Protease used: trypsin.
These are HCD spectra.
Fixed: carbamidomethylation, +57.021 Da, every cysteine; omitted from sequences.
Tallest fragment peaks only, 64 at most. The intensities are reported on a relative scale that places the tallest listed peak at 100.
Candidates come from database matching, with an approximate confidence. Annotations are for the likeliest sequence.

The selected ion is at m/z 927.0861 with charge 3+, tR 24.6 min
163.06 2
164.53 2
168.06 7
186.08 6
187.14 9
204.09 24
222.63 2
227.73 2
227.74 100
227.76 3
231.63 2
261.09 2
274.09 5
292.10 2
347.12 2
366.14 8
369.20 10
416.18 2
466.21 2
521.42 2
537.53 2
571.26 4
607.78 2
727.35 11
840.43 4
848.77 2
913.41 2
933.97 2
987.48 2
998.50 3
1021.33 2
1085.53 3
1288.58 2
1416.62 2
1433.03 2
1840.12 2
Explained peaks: 369.20: y3 +HGR | 571.26: y5 +SD | 727.35: y7 +GV | 840.43: y8 +L | 998.50: y10 +AS | 1085.53: y11 +S | 1416.62: y14 +ESD | 987.48: b10 | 466.21: y4-H2O | 607.78: b13-H2O++ | 187.14: a2
Leading candidate: TITSAHSTSTGTSMESDSASLGVSDHGR (probable)
Modifications: none
Formula: C109H179N35O48S
Precursor mass error: +0.1 ppm
Explained intensity: 21%
Cleavages seen: 8 of 27
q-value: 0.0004
Observed mass: 2778.236 Da
Stretches of unproven order: T1-T10, G11-M14, E15-D17, A19-S20, G22-V23, S24-D25, H26-R28